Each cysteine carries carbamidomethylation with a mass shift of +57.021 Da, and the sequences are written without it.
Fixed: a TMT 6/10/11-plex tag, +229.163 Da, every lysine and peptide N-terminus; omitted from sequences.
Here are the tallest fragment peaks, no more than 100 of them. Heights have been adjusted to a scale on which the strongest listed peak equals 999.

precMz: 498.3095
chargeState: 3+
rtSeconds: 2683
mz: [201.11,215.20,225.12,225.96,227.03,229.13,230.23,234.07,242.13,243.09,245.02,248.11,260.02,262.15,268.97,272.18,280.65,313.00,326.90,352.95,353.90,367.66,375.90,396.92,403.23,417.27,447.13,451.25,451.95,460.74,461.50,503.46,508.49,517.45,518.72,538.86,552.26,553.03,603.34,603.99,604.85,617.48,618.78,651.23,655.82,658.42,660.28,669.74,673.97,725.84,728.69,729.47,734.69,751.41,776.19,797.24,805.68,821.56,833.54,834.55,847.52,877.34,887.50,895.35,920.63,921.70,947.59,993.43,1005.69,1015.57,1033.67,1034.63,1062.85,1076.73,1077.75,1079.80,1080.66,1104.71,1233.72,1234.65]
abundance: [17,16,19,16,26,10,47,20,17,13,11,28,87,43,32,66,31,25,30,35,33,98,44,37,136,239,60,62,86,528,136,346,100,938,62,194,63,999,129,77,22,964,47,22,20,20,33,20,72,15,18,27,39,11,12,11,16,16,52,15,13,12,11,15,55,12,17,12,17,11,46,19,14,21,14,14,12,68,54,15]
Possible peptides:
* KFVSLAELQ (almost certain)
Modified residues: only the fixed ones | Formula: C64[13C]8H119N13[15N]2O18 | Monoisotopic mass: 1491.9067 Da | Mass error: +0.0 ppm | Backbone bonds with an ion: 7 of 8 | Protein match: Epoxide hydrolase 1 (Ephx1, Q9D379) | Species: Mus musculus | Residues whose order the peaks leave open: K1-F2
Interpreted peaks:
260.02	y2
660.28	y6
367.66	b2++
833.54	b3
417.27	b3++
920.63	b4
460.74	b4++
1033.67	b5
517.45	b5++
1104.71	b6
553.03	b6++
1233.72	b7
617.48	b7++
673.97	b8++
451.95	b4-H2O++
508.49	b5-H2O++
834.55	b3 isotope
921.70	b4 isotope
1034.63	b5 isotope
1234.65	b7 isotope

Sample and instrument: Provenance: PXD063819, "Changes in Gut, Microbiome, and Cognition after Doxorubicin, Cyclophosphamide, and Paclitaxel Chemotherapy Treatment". The biological source of the sample is Mus musculus. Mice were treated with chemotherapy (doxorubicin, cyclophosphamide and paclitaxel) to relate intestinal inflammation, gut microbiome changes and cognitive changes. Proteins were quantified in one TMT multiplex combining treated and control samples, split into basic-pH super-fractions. The sample was digested using trypsin. Mass spectrometer used: Orbitrap Eclipse. MS2 resolution: low (0.5 m/z tolerance).